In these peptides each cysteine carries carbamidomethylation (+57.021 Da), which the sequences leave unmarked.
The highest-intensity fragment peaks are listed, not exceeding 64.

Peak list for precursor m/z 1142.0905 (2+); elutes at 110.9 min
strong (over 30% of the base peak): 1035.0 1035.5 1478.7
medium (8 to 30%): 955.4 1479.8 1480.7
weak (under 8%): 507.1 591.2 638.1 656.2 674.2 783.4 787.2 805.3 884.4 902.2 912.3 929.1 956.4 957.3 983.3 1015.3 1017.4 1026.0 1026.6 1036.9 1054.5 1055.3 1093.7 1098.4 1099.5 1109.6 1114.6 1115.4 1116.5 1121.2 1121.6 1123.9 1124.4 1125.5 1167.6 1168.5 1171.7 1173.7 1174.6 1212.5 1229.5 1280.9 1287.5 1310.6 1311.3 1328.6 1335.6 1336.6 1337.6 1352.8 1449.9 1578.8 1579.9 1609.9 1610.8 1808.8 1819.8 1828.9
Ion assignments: 507.1 -> y4, 656.2 -> b7-H2O, 783.4 -> y6, 787.2 -> b8-H2O, 805.3 -> b8, 884.4 -> b9-H2O, 902.2 -> b9, 955.4 -> y8, 956.4 -> y8 isotope, 1035.5 -> y19^2+, 1054.5 -> y9, 1098.4 -> b11-H2O, 1116.5 -> b11, 1167.6 -> y10, 1168.5 -> y10 isotope, 1229.5 -> b12, 1310.6 -> b13-H2O, 1328.6 -> b13, 1478.7 -> y13, 1479.8 -> y13 isotope, 1609.9 -> y14, 1610.8 -> y14 isotope
First choice: TIPSGSMMPTLLVGDYIFVNK
Certainty: 99%
PTMs: none | Chemical formula: C104H167N23O30S2 | Calculated mass: 2282.1691 Da | Precursor mass error: -1.1 ppm | Cleavages seen: 9 of 20 | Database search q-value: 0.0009 | Observed mass: 2282.166 Da | Peptide ends: one end was not made by the enzyme | Order not fixed by the main ion series: T1-I2, P3-M7, T10-L11, G14-D15, Y16-I17, F18-K21

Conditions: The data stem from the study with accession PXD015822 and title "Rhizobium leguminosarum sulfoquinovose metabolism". Origin (species): Rhizobium cf. leguminosarum. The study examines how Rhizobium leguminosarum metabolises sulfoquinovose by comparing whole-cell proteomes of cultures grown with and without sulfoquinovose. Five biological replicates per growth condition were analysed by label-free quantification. Conditions of this sample: material: whole cell lysate; treatment: sulfoquinovose. Enzyme used for proteolysis: trypsin. MS/MS on LTQ Orbitrap Elite, fragmentation by CID. Fragment tolerance: 0.5 m/z.